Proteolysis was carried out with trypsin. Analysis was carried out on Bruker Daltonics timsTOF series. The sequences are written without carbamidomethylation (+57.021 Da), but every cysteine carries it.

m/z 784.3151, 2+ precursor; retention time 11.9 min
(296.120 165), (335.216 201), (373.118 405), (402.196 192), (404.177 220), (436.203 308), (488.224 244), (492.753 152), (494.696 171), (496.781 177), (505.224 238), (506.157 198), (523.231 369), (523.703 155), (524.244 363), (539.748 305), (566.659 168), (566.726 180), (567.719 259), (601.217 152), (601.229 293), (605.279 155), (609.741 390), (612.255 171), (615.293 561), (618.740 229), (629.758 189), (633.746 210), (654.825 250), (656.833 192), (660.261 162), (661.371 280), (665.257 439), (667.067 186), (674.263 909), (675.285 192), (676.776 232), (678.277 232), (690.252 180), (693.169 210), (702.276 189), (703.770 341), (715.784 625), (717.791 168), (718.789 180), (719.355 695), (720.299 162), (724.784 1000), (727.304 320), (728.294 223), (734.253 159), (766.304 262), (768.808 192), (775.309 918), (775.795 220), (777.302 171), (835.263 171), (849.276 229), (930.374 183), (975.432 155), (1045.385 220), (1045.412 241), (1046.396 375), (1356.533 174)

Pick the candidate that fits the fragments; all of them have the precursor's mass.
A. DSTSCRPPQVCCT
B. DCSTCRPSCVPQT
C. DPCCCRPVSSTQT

The answer is C.

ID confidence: high, 95%
Fragment matches:
y4 436.203
y5 523.231
y7 719.355
y11^2 678.277
b3 373.118
b5 693.169
b6 849.276
b8 1045.412
b9^2 566.726
b12^2 724.784
y5-H2O 505.224
y6-NH3 605.279
y12-H2O^2 717.791
b10-H2O^2 601.229
b12-H2O^2 715.784
p-H2O^2 775.309
p-NH3^2 775.795
internal SSTQ 404.177
internal PCCCR 734.253